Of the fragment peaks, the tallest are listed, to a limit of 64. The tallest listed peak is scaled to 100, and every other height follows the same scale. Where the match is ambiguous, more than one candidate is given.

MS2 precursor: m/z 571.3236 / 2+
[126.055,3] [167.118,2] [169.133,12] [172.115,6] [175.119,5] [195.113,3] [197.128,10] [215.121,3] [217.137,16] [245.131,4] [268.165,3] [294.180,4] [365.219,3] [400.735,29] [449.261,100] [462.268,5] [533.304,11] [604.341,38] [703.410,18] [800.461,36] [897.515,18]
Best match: MLPPVAASSLR
Estimated confidence: secure
Alternatives: none close
Modifications: none; Elemental formula: C50H88N14O14S; Theoretical neutral mass: 1140.6325 Da; Mass error: +0.1 ppm; Protein match: Kit ligand (KITLG, P21583); Position in protein: 184-194; Protein's organism: Homo sapiens; Neutral mass: 1140.633 Da; Order not shown by the fragments: M1-L2, S8-L10
Assignments:
175.119  y1 +R
462.268  y4 +SSL
533.304  y5 +A
604.341  y6 +A
703.410  y7 +V
800.461  y8 +P
400.735  y8(2+)
897.515  y9 +P
449.261  y9(2+)
245.131  b2 +ML
217.137  a2
167.118  internal PP-28
169.133  internal PV-28
195.113  internal PP
197.128  internal PV
268.165  internal PVA
294.180  internal PPV
365.219  internal PPVA

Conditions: Sample species: Homo sapiens. Fragmented by HCD.